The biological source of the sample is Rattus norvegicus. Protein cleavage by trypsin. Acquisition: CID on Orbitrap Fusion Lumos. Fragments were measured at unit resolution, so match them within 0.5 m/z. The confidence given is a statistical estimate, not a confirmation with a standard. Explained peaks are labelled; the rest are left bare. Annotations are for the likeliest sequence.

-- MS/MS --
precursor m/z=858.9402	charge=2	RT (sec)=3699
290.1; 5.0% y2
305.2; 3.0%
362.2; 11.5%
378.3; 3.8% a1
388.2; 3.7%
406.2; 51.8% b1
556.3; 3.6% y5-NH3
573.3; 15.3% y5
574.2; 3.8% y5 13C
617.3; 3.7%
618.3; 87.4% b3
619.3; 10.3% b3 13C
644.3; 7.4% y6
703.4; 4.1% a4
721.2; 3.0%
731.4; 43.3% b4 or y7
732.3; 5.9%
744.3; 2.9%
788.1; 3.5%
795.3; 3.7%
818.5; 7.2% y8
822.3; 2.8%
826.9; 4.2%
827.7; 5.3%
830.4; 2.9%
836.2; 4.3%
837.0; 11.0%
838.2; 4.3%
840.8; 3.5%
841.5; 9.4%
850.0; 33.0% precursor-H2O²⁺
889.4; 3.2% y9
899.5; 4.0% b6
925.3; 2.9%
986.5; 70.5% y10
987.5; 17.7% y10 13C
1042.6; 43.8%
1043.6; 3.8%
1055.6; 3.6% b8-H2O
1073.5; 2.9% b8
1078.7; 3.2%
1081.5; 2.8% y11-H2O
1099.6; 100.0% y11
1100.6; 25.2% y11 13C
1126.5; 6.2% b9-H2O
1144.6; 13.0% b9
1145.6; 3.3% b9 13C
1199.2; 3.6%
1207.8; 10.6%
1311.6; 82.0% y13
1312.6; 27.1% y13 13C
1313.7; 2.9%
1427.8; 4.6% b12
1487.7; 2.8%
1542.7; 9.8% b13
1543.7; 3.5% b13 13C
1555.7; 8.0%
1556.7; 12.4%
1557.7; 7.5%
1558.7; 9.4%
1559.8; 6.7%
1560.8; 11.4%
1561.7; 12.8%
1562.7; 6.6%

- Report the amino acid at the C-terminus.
  Arginine (R).

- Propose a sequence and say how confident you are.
  [TMTpro]-TPDIPASSAPGEDR
Confidence: 99%